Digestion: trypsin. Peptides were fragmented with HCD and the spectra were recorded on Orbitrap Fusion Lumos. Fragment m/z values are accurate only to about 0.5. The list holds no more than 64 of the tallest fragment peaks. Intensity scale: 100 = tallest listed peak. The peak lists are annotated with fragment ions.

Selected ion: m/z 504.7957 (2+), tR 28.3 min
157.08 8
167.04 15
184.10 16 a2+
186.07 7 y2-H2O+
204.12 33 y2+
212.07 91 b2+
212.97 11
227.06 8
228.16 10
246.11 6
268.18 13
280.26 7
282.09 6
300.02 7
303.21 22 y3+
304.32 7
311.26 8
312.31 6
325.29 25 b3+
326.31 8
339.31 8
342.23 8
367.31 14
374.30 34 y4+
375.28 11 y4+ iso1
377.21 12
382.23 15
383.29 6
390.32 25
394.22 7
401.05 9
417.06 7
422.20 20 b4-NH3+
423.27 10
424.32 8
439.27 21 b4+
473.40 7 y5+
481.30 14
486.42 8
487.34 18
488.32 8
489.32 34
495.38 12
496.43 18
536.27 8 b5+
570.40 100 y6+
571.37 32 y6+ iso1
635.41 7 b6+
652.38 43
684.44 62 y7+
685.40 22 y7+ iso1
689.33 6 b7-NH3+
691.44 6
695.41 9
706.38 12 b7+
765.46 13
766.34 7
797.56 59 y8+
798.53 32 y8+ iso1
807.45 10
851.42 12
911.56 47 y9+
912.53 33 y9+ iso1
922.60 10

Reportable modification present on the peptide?
No, nothing to report.

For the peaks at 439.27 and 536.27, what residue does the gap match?
The two peaks differ by 97.00; this matches proline (P), residue mass 97.05.

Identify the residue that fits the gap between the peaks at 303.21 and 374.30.
Gap: 71.09 | Match: alanine (A) | Residue mass: 71.04

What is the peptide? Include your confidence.
  PNINPVAVGK	high

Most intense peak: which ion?
What appears at m/z 570.40 is y6+, namely the last 6 residues (PVAVGK), charge 1+.

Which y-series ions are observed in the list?
y2, y3, y4, y5, y6, y7, y8 and y9.

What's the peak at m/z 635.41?
For m/z 635.41, the assignment is b6+: the first 6 residues (PNINPV), charge 1+.